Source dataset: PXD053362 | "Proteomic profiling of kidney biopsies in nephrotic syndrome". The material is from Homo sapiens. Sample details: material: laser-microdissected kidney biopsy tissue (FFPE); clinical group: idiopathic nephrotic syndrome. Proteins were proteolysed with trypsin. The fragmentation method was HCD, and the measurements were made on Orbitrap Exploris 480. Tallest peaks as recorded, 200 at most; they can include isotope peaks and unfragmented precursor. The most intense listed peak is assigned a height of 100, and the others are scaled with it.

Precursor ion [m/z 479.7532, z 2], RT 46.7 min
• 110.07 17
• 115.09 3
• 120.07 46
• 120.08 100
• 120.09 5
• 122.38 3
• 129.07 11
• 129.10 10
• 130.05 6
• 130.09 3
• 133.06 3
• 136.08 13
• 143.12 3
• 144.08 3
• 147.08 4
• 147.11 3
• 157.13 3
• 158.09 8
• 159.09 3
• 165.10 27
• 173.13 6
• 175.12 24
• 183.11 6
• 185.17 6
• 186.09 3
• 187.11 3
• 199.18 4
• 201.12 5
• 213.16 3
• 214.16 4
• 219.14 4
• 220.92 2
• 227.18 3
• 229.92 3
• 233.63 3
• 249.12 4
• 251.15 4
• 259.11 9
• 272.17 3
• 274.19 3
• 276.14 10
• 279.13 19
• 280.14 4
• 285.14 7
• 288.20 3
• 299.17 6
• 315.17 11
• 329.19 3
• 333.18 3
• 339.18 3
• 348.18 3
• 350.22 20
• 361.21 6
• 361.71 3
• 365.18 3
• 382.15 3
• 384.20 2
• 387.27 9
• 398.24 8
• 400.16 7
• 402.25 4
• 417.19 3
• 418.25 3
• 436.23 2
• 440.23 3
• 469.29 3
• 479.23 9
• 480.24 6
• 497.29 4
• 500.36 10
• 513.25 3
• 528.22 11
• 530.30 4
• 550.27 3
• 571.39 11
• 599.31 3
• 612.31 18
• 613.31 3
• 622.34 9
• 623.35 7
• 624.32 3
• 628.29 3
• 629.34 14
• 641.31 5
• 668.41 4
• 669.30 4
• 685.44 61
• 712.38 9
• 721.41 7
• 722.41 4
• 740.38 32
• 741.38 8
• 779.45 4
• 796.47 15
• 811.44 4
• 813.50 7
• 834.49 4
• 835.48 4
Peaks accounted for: {"120.07": "y(1)", "219.14": "y(2)", "213.16": "b(2)", "350.22": "b(3)", "497.29": "b(4)", "612.31": "b(5)", "740.38": "b(6)", "201.12": "y(2)-H2O", "185.17": "a(2)", "469.29": "a(4)", "712.38": "a(6)", "400.16": "internal-HFD", "513.25": "internal-LHFD", "528.22": "internal-HFDQ", "110.07": "Imm-H", "120.08": "Imm-F", "741.38": "b(6) iso1"}
ID: VLHFDQVT 0.95
Chemical formula: C44H67N11O13 | Share of listed intensity explained: 36% | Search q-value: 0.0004 | Measured neutral mass: 957.492 Da | Order not fixed by the main ion series: V1-L2